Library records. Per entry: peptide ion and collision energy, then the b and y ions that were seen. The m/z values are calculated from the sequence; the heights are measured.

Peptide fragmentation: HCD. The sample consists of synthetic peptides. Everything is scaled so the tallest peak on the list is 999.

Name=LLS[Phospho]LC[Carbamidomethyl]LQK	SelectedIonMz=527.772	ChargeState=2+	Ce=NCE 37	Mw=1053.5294
#Peak m/z	Relative intensity	annotation
147.113	549	y1
227.175	509	b2
274.647	50	y4++
275.171	709	y2
388.255	829	y3
394.174	140	b3
471.230	20	y7++
548.286	999	y4
661.370	440	y5
828.369	330	y6

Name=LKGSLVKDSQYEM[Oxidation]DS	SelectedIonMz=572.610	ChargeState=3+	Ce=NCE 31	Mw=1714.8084
#Peak m/z	Relative intensity	annotation
106.050	799	y1
221.077	999	y2
242.186	529	b2
299.208	40	b3
368.112	340	y3
386.240	100	b4
421.261	70	b8++
464.777	70	b9++
497.155	60	y4
499.324	220	b5
528.806	430	b10++
598.392	569	b6
610.338	450	b11++
660.218	50	y5
674.859	669	b12++
726.487	60	b7
748.377	180	b13++
805.890	280	b14++
841.514	50	b8
1056.605	120	b10
1219.668	70	b11

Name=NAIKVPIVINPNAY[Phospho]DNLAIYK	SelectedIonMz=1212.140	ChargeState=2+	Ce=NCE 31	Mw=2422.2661
#Peak m/z	Relative intensity	annotation
147.113	30	y1
186.087	180	b2
299.171	609	b3
310.176	140	y2
423.260	40	y3
427.266	140	b4
494.297	80	y4
526.335	999	b5
607.381	20	y5
623.388	30	b6
721.424	100	y6
736.472	80	b7
835.540	60	b8
836.451	20	y7
948.624	70	b9
949.477	40	y16++
965.495	30	b17++
999.011	20	y17++
1001.014	30	b18++
1062.667	80	b10
1063.058	60	y18++
1079.481	40	y8
1119.600	10	y19++
1150.518	30	y9
1264.561	30	y10
1273.763	20	b12
1361.614	300	y11
1475.657	120	y12
1588.741	80	y13
1687.809	30	y14
1897.946	100	y16

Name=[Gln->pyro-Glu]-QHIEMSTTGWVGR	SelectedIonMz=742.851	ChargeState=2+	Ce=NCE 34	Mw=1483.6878
#Peak m/z	Relative intensity	annotation
175.119	140	y1
232.140	60	y2
249.098	999	b2
331.209	50	y3
362.182	300	b3
491.225	380	b4
517.288	40	y4
574.310	60	y5
622.265	50	b5
675.357	70	y6
776.405	100	y7
863.437	360	y8
994.477	290	y9
1123.520	350	y10
1236.604	140	y11

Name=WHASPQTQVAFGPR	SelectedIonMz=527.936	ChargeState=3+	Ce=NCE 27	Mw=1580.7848
#Peak m/z	Relative intensity	annotation
175.119	40	y1
238.634	40	y4++
272.172	50	y2
324.146	110	b2
329.193	280	y3
354.167	130	b6++
395.183	90	b3
404.690	240	b7++
468.720	180	b8++
476.262	519	y4
482.215	190	b4
518.254	160	b9++
547.299	999	y5
553.773	80	b10++
579.267	70	b5
594.312	50	y11++
646.367	659	y6
707.326	330	b6
774.426	180	y7
875.473	200	y8
936.432	230	b8

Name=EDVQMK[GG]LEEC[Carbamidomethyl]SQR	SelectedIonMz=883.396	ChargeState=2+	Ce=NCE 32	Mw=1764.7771
#Peak m/z	Relative intensity	annotation
175.119	90	y1
245.077	320	b2
303.178	50	y2
344.145	120	b3
390.210	120	y3
472.204	130	b4
550.240	250	y4
582.277	40	y8++
603.244	80	b5
647.798	50	y9++
679.283	380	y5
711.827	20	y10++
761.361	20	y11++
808.325	659	y6
845.382	30	b6
921.409	999	y7
1163.547	639	y8
1294.588	599	y9
1422.646	160	y10

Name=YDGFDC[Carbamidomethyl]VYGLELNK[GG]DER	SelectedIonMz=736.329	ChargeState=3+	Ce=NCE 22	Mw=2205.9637
#Peak m/z	Relative intensity	annotation
175.119	70	y1
279.098	380	b2
304.162	110	y2
336.119	150	b3
388.188	40	y5++
419.188	90	y3
444.730	100	y6++
483.187	60	b4
509.252	50	y7++
565.794	40	y8++
594.304	130	y9++
598.214	80	b5
661.326	120	y4
675.836	280	y10++
725.370	110	y11++
758.245	40	b6
775.369	230	y5
805.386	270	y12++
857.313	130	b7
862.899	509	y13++
888.453	210	y6
936.433	160	y14++
964.944	999	y15++
1017.496	180	y7
1020.377	50	b8
1022.457	370	y16++
1077.398	60	b9
1130.580	50	y8
1187.601	140	y9
1190.482	40	b10
1319.525	70	b11
1350.665	110	y10

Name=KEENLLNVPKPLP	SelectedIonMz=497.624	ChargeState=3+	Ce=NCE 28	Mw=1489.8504
#Peak m/z	Relative intensity	annotation
116.071	759	y1
227.655	10	y4++
229.155	90	y2
258.145	10	b2
276.181	160	y5++
307.661	30	b5++
325.715	10	y6++
326.207	300	y3
364.203	80	b6++
387.187	30	b3
421.224	50	b7++
454.302	130	y4
470.759	80	b8++
501.230	170	b4
519.285	20	b9++
551.355	999	y5
614.314	789	b5
631.859	60	b11++
650.424	120	y6
688.401	110	b12++
727.398	230	b6
764.466	290	y7
841.441	410	b7
940.510	180	b8
1037.563	20	b9

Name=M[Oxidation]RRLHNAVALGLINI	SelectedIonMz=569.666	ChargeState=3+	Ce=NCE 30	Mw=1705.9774
#Peak m/z	Relative intensity	annotation
132.102	60	y1
246.145	220	y2
497.772	10	b8++
533.290	50	b9++
589.832	60	b10++
618.343	430	b11++
674.885	999	b12++
731.427	430	b13++
788.449	150	b14++

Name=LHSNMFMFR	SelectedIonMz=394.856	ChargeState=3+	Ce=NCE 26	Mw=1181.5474
#Peak m/z	Relative intensity	annotation
175.119	180	y1
227.118	10	y3++
251.150	190	b2
300.652	10	y4++
322.187	370	y2
338.182	40	b3
452.225	280	b4
453.228	999	y3
583.266	340	b5
600.296	370	y4
730.334	50	b6
731.337	20	y5

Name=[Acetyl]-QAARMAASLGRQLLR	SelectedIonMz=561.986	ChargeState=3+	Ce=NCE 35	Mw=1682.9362
#Peak m/z	Relative intensity	annotation
175.119	999	y1
242.114	180	b2
288.203	90	y2
371.738	50	y6++
401.287	80	y3
428.280	50	y7++
469.252	100	b4
471.796	40	y8++
507.314	120	y9++
529.346	220	y4
542.833	230	y10++
578.306	170	b11++
608.353	340	y11++
642.336	170	b12++
671.329	90	b6
698.878	330	b13++
742.366	120	b7
755.420	589	b14++
757.441	50	y14++
829.398	220	b8
942.483	50	b9
999.504	50	b10

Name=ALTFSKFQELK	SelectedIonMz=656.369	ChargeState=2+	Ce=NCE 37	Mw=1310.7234
#Peak m/z	Relative intensity	annotation
147.113	559	y1
185.128	999	b2
260.197	460	y2
286.176	380	b3
389.239	130	y3
396.734	30	y6++
440.250	160	y7++
513.785	150	y8++
517.298	250	y4
520.277	30	b5
564.308	170	y9++
620.850	40	y10++
664.366	679	y5
792.461	280	y6
795.440	40	b7
879.493	779	y7
923.499	40	b8
1026.562	360	y8
1052.541	30	b9
1127.609	390	y9

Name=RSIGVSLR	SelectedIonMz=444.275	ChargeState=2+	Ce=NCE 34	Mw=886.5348
#Peak m/z	Relative intensity	annotation
175.119	999	y1
244.140	40	b2
288.203	50	y2
300.677	40	b6++
357.224	70	b3
375.235	70	y3
414.246	170	b4
474.303	60	y4
513.314	360	b5
531.325	360	y5
600.346	629	b6
644.409	360	y6
713.430	320	b7
731.441	739	y7